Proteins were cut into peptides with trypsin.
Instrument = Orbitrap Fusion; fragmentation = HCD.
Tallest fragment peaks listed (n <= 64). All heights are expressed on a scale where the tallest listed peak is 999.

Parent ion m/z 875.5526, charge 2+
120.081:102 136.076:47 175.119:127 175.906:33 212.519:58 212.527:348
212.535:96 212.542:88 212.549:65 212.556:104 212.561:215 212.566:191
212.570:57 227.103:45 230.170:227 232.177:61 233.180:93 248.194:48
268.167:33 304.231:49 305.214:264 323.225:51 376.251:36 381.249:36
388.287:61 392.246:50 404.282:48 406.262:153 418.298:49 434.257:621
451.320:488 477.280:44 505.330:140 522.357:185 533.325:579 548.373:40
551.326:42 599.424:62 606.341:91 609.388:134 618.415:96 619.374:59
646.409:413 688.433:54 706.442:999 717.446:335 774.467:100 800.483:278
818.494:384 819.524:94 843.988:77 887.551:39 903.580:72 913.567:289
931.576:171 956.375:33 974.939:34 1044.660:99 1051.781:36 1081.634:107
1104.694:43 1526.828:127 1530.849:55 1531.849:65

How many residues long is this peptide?
Its length is 11 residues.

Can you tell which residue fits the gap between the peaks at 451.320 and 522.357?
Between the peaks lies a gap of 71.037, matching alanine (A), for which the residue mass is 71.037.

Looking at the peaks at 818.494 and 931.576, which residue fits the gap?
Taking the difference yields 113.082, in agreement with leucine or isoleucine (L/I), residue mass 113.084.

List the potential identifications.
#1 (tmtpro)-EVIATLLPSAK(tmtpro) | confident

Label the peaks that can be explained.
706.44 = y4; 434.26 = b1; 533.33 = b2; 451.32 = y1; 646.41 = b3; 818.49 = b5; 717.45 = b4; 913.57 = b6-H2O; 800.48 = b5-H2O; 305.21 = whole tag; 522.36 = y2; 931.58 = b6; 406.26 = a1; 505.33 = a2; 609.39 = y3; 1044.66 = b7; 618.42 = a3; 819.52 = y5; 903.58 = a6; 688.43 = y4-H2O; 1104.69 = y8